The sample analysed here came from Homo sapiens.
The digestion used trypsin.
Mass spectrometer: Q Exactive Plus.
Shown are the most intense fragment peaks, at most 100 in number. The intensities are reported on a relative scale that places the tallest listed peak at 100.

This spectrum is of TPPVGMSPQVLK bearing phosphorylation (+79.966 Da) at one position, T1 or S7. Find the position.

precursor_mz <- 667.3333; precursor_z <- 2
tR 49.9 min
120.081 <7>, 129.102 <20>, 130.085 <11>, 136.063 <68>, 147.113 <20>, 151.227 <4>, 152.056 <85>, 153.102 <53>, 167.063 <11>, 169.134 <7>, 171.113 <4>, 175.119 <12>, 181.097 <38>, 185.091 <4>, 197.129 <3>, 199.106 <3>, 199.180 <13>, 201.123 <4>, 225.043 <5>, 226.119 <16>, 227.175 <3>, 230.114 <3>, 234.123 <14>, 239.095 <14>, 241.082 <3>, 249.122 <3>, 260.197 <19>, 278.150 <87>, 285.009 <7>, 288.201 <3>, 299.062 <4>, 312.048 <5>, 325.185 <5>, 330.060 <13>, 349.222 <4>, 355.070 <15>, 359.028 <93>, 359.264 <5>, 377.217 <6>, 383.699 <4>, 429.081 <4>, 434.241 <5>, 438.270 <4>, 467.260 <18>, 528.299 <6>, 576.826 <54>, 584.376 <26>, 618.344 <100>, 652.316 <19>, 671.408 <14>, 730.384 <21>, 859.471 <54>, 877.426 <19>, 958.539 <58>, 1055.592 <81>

Localization to T1 is in line with y11^2 at 576.826, y9 at 958.539 and y10 at 1055.592; localization to S7 is not. Assigned site T1: T(ph)PPVGMSPQVLK.

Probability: 99%
Peak annotations: precursor-H3PO4^2 (618.344), b3-H3PO4 (278.150), y10 (1055.592), y9 (958.539), y11^2 (576.826), y8 (859.471), b2-H3PO4 (181.097), y5 (584.376), y1-H2O (129.102), y1 (147.113), y2 (260.197), b7-H3PO4 (652.316), b9-H3PO4 (877.426), internal PQ (226.119), y6 (671.408), y1-NH3 (130.085), internal PV-CO (169.134), b4-H3PO4 (377.217), y10^2 (528.299), b5-H3PO4 (434.241), internal PQV (325.185), y3 (359.264), internal PQVL (438.270), internal SP (185.091), internal PV (197.129)